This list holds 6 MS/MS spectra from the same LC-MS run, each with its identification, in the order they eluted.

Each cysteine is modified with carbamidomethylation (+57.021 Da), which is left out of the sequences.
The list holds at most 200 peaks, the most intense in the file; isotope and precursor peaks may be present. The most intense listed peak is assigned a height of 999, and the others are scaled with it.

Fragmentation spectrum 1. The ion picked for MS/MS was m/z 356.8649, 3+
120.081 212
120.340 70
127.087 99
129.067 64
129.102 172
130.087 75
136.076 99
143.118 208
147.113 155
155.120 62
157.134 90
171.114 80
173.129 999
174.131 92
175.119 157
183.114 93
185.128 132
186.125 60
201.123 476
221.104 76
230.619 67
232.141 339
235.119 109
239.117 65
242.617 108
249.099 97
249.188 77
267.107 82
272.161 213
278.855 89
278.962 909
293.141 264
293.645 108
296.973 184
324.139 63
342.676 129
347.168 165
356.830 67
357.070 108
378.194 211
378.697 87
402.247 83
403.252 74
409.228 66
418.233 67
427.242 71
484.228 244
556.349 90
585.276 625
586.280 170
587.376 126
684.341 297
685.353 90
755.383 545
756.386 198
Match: LSIAVTHDGR
Confidence: firm, 99%
Next best: nothing close
Modifications: none | Calculated monoisotopic mass: 1067.5724 Da | Bond coverage: 8 of 9
Labelled peaks: AV-CO internal = 143.118 | IA-CO internal = 157.134 | AV internal = 171.114 | a2 = 173.129 | a2 M+1 = 174.131 | y1 = 175.119 | b2-H2O = 183.114 | IA internal = 185.128 | b2 = 201.123 | TH-H2O internal = 221.104 | y2 = 232.141 | TH internal = 239.117 | y4 2+ = 242.617 | SIA internal = 272.161 | y5 2+ = 293.141 | y5 2+ M+1 = 293.645 | y6 2+ = 342.676 | y3 = 347.168 | y7 2+ = 378.194 | y7 2+ M+1 = 378.697 | y4 = 484.228 | y5 = 585.276 | y5 M+1 = 586.280 | y6 = 684.341 | y7 = 755.383 | y7 M+1 = 756.386

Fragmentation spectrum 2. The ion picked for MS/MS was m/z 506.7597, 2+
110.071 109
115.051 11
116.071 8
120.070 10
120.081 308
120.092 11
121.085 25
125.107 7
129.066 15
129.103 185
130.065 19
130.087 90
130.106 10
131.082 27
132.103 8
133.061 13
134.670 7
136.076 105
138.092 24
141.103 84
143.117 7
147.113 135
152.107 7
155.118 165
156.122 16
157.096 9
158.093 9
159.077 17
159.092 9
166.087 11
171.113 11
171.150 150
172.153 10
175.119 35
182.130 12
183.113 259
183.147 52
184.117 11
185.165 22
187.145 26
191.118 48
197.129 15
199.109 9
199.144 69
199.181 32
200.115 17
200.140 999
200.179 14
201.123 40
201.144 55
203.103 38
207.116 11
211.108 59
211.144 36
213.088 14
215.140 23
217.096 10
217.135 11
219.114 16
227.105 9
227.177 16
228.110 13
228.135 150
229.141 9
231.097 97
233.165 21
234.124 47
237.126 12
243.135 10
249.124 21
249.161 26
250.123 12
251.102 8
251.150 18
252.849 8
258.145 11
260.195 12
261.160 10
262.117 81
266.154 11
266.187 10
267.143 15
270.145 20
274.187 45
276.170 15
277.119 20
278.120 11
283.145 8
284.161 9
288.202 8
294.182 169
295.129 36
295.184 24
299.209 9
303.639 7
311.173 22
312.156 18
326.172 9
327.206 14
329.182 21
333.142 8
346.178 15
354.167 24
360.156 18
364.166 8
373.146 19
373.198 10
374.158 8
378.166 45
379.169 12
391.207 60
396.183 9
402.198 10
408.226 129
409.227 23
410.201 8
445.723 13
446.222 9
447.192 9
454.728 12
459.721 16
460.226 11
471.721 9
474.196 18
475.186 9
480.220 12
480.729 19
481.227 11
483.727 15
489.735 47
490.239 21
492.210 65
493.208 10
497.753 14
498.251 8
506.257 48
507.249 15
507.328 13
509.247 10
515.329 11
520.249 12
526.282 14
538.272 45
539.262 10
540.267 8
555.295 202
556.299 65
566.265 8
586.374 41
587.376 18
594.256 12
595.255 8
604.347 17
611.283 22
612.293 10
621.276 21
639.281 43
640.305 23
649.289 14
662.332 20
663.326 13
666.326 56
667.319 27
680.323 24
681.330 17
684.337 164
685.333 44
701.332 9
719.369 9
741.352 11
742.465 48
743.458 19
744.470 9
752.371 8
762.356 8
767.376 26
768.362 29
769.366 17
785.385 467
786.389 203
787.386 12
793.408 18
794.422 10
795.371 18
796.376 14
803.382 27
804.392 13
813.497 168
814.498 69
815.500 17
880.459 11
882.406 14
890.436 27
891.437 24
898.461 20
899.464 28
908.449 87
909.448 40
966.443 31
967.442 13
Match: NLTEFNFK
Confidence: firm, 99%
Next best: nothing close
Modifications: none | Calculated monoisotopic mass: 1011.5025 Da | Bond coverage: 6 of 7
Labelled peaks: Imm-F = 120.081 | Imm-F M+1 = 121.085 | y1-H2O = 129.103 | y1-NH3 = 130.087 | y1-H2O M+1 = 130.106 | y1 = 147.113 | LT-CO internal = 187.145 | LT-H2O internal = 197.129 | a2 = 200.140 | a2 M+1 = 201.144 | TE-CO internal = 203.103 | b2-NH3 = 211.108 | TE-H2O internal = 213.088 | LT internal = 215.140 | b2 = 228.135 | b2 M+1 = 229.141 | TE internal = 231.097 | FN-CO internal = 234.124 | EF-CO internal = 249.124 | FN internal = 262.117 | y2-H2O = 276.170 | EF internal = 277.119 | y2 = 294.182 | y2 M+1 = 295.184 | b3-H2O = 311.173 | b3-NH3 = 312.156 | b3 = 329.182 | TEF-H2O internal = 360.156 | TEF internal = 378.166 | TEF internal M+1 = 379.169 | y3 = 408.226 | y3 M+1 = 409.227 | TEFN internal = 492.210 | p-H2O 2+ = 497.753 | p-H2O 2+ M+1 = 498.251 | y4-NH3 = 538.272 | y4 = 555.295 | y4 M+1 = 556.299 | y5-H2O = 666.326 | y5 = 684.337 | b6-H2O = 701.332 | y6-H2O = 767.376 | y6-NH3 = 768.362 | y6-NH3 M+1 = 769.366 | y6 = 785.385 | y6 M+1 = 786.389 | y6 M+2 = 787.386 | y7-H2O = 880.459

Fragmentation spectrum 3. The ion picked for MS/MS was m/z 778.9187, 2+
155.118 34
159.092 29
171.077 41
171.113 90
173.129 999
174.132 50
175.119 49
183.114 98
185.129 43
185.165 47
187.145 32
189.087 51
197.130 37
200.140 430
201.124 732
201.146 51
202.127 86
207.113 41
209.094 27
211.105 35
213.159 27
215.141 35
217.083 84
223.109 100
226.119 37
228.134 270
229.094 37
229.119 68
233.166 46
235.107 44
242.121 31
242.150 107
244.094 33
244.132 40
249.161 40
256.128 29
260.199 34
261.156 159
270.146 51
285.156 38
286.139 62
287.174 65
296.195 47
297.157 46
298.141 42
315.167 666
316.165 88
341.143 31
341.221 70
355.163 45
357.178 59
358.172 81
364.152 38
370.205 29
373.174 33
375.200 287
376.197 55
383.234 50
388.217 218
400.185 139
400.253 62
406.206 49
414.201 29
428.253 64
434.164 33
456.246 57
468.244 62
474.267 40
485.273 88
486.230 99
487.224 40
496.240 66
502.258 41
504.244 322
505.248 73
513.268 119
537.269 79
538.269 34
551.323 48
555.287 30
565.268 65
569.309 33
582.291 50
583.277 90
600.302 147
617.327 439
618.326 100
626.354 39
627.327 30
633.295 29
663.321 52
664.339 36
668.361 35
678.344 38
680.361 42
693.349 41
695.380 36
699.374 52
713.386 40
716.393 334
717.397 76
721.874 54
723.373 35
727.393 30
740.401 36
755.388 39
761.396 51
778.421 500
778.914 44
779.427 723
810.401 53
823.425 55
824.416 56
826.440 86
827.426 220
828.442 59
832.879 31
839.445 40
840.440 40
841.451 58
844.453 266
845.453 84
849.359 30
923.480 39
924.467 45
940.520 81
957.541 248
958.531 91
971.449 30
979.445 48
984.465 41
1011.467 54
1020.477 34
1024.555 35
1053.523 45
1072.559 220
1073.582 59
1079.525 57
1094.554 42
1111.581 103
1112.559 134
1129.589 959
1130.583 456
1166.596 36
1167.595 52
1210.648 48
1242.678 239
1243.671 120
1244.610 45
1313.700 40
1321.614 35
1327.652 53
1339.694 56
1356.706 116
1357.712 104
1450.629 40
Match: SLNLGDIQVLENNK
Confidence: firm, 99%
Next best: nothing close
Modifications: none | Calculated monoisotopic mass: 1555.8206 Da | Bond coverage: 11 of 13
Labelled peaks: LG internal = 171.113 | a2 = 173.129 | a2 M+1 = 174.132 | b2-H2O = 183.114 | VL-CO internal = 185.165 | LN-CO internal = 200.140 | b2 = 201.124 | b2 M+1 = 202.127 | VL internal = 213.159 | LN internal = 228.134 | NN internal = 229.094 | DI internal = 229.119 | IQ internal = 242.150 | EN internal = 244.094 | y2-NH3 = 244.132 | y2 = 261.156 | NLG internal = 285.156 | LGD internal = 286.139 | a3 = 287.174 | b3-H2O = 297.157 | b3-NH3 = 298.141 | b3 = 315.167 | LNL internal = 341.221 | DIQ internal = 357.178 | y3-NH3 = 358.172 | y3 = 375.200 | NLGD internal = 400.185 | GDIQ internal = 414.201 | b4 = 428.253 | DIQV internal = 456.246 | b5-NH3 = 468.244 | b5 = 485.273 | y4-H2O = 486.230 | y4 = 504.244 | y4 M+1 = 505.248 | b6-H2O = 582.291 | b6-NH3 = 583.277 | b6 = 600.302 | y5 = 617.327 | y5 M+1 = 618.326 | b7-H2O = 695.380 | y6-NH3 = 699.374 | b7 = 713.386 | y6 = 716.393 | y6 M+1 = 717.397 | b8-H2O = 823.425 | b8-NH3 = 824.416 | y7-H2O = 826.440 | y7-NH3 = 827.426 | b8 = 841.451 | y7 = 844.453 | y7 M+1 = 845.453 | b9-NH3 = 923.480 | b9 = 940.520 | y8 = 957.541 | y9 = 1072.559 | y10-H2O = 1111.581 | y10-NH3 = 1112.559 | y10 = 1129.589 | y10 M+1 = 1130.583 | y11 = 1242.678 | y12-NH3 = 1339.694 | y12 = 1356.706 | y12 M+1 = 1357.712

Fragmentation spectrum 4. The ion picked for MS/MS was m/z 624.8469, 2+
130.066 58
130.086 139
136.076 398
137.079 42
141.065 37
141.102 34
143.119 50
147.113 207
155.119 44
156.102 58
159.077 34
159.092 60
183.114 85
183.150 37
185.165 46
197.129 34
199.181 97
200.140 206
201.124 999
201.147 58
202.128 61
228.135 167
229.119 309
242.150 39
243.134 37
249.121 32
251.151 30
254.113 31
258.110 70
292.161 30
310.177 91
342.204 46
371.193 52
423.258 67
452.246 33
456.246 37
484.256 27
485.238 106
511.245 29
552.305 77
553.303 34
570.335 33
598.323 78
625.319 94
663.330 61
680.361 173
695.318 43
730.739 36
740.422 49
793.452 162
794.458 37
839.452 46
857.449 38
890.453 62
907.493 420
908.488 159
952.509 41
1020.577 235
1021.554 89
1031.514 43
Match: DIINIQELYK
Confidence: firm, 99%
Next best: nothing close
Modifications: none | Calculated monoisotopic mass: 1247.6762 Da | Bond coverage: 8 of 9
Labelled peaks: y1-NH3 = 130.086 | Imm-Y = 136.076 | Imm-Y M+1 = 137.079 | y1 = 147.113 | IN-CO internal = 200.140 | a2 = 201.124 | a2 M+1 = 202.128 | IN internal = 228.135 | b2 = 229.119 | IQ internal = 242.150 | EL internal = 243.134 | QE internal = 258.110 | y2 = 310.177 | b3 = 342.204 | IQE internal = 371.193 | y3 = 423.258 | b4 = 456.246 | NIQE internal = 485.238 | y4 = 552.305 | y4 M+1 = 553.303 | y5-NH3 = 663.330 | y5 = 680.361 | y6 = 793.452 | y6 M+1 = 794.458 | y7 = 907.493 | y7 M+1 = 908.488 | y8 = 1020.577

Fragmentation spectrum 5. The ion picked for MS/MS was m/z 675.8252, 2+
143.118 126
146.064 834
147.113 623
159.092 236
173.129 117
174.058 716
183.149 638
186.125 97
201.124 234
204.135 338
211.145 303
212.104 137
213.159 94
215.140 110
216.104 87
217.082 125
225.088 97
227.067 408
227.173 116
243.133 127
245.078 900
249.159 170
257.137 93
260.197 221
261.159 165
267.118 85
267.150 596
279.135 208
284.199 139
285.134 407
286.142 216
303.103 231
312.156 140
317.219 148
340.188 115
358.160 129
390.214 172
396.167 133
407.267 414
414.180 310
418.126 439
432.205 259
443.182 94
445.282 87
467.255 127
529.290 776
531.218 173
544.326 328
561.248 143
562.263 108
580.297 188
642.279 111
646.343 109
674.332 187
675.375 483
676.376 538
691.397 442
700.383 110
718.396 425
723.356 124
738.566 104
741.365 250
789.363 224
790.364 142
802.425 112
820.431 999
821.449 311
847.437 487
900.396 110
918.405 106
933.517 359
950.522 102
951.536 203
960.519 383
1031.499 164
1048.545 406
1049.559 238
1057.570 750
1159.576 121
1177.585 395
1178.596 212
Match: [+42.0106]-MEDIEFHFIK
Confidence: firm, 99%
Next best: nothing close
Modifications: acetylation on the N-terminus | Calculated monoisotopic mass: 1349.6326 Da | Bond coverage: 9 of 9
Labelled peaks: a1 = 146.064 | y1 = 147.113 | b1 = 174.058 | y2 = 260.197 | b2 = 303.103 | EDI internal = 358.160 | EFH-H2O internal = 396.167 | y3 = 407.267 | EFH internal = 414.180 | b3 = 418.126 | FHF internal = 432.205 | y7 2+ = 467.255 | b4 = 531.218 | y4 = 544.326 | EFHF internal = 561.248 | y9-H2O 2+ = 580.297 | y5 = 691.397 | y6-H2O = 802.425 | y6 = 820.431 | y7 = 933.517 | y8 = 1048.545 | y9-H2O = 1159.576 | y9 = 1177.585 | y9 M+1 = 1178.596
Apparently also in the isolation window: FFPLESWQIGK, charge 2, m/z 676.36; its peaks: y2 = 204.135 | y3 = 317.219 | y7 = 847.437 | y8 = 960.519 | y9 = 1057.570

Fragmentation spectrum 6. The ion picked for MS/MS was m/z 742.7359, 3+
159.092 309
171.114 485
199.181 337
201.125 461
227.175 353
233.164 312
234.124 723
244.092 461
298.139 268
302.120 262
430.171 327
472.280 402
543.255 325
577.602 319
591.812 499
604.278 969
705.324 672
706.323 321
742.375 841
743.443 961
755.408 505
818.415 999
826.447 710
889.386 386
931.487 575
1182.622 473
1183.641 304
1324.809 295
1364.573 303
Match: LHEYLVALNELLLTPEACK
Confidence: good, 90%
Next best: nothing close
Modifications: only the fixed ones | Calculated monoisotopic mass: 2225.1766 Da | Bond coverage: 8 of 18
Labelled peaks: VA internal = 171.114 | LL-CO internal = 199.181 | LL internal = 227.175 | NE internal = 244.092 | PEA internal = 298.139 | HEY internal = 430.171 | b4 = 543.255 | b10 2+ = 591.812 | y5 = 604.278 | y6 = 705.324 | y6 M+1 = 706.323 | b6 = 755.408 | y7 = 818.415 | b7 = 826.447 | y8 = 931.487 | b10 = 1182.622

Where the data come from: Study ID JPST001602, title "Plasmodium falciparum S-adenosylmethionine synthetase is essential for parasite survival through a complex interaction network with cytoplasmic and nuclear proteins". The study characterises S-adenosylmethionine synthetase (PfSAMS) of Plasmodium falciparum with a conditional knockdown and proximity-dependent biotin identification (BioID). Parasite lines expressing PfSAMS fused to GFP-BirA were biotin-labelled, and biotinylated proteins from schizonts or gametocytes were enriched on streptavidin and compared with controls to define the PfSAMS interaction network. Sample details: organism: Plasmodium falciparum; strain: NF54; extract: streptavidin pull-down of biotinylated proteins; method: nanoLC-MS/MS Orbitrap Exploris 480 DDA positive mode. Enzyme: trypsin. Tandem mass spectra were obtained by HCD.